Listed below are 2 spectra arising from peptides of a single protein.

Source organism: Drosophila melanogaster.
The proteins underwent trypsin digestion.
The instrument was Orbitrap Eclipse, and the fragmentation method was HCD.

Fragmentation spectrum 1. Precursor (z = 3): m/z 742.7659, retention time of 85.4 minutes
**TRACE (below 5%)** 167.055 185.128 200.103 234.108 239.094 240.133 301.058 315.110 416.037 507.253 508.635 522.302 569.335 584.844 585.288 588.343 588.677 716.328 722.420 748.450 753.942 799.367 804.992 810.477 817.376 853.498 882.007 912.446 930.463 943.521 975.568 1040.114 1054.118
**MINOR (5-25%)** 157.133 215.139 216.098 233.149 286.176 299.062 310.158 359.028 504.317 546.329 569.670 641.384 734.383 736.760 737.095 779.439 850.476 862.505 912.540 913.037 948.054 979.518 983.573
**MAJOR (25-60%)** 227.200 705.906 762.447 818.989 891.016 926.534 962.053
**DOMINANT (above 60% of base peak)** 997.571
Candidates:
  TRQAVITRELIEIISGAAALT	99%
Peak labels: 233.149 -> y2+, 779.439 -> y15++, 584.844 -> b10++, 641.384 -> b11++, 705.906 -> b12++, 762.447 -> b13++, 818.989 -> b14++, 862.505 -> b15++, 891.016 -> b16++, 926.534 -> b17++, 962.053 -> b18++, 997.571 -> b19++, 1054.118 -> b20++, 215.139 -> y2-H2O+, 286.176 -> y3-H2O+, 810.477 -> b14-NH3++, 853.498 -> b15-H2O++, 882.007 -> b16-H2O++, 736.760 -> precursor-H2O+++, 737.095 -> precursor-NH3+++, 157.133 -> AL-CO internal, 185.128 -> AL internal, 200.103 -> QA internal, 216.098 -> SGA internal

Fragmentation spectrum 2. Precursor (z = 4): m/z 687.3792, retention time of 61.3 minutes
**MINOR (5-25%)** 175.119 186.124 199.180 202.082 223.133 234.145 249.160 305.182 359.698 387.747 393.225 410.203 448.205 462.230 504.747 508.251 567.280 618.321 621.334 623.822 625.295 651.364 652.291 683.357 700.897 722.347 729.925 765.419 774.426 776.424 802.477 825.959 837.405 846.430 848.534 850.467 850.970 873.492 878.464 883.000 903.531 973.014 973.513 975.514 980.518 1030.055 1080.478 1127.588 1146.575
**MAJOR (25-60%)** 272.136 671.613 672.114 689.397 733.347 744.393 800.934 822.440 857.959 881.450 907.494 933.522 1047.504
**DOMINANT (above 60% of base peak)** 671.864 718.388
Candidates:
  LYGKNILMVANEVGRLPPTFLDASK	98%
Peak labels: 234.145 -> y2+, 305.182 -> y3+, 878.464 -> y8+, 975.514 -> y9+, 651.364 -> y12++, 700.897 -> y13++, 765.419 -> y14++, 822.440 -> y15++, 857.959 -> y16++, 907.494 -> y17++, 973.014 -> y18++, 689.397 -> b6+, 802.477 -> b7+, 933.522 -> b8+, 249.160 -> a2+, 973.513 -> y18++ 13C
Another precursor seems to contribute: RDPRIFTSC[Carbamidomethyl]LQLLVNSIDANNTAK (4+), giving 272.136 -> b2+, 618.321 -> y6+, 733.347 -> y7+, 846.430 -> y8+, 1047.504 -> y10+, 1146.575 -> y11+

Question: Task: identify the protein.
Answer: ATP synthase subunit gamma, mitochondrial (ATPsyngamma, O01666).

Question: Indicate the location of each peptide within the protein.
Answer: LYGKNILMVANEVGRLPPTFLDASK (143-167), TRQAVITRELIEIISGAAALT (277-297).

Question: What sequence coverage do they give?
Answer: Coverage: 46 of 297 residues, 15%.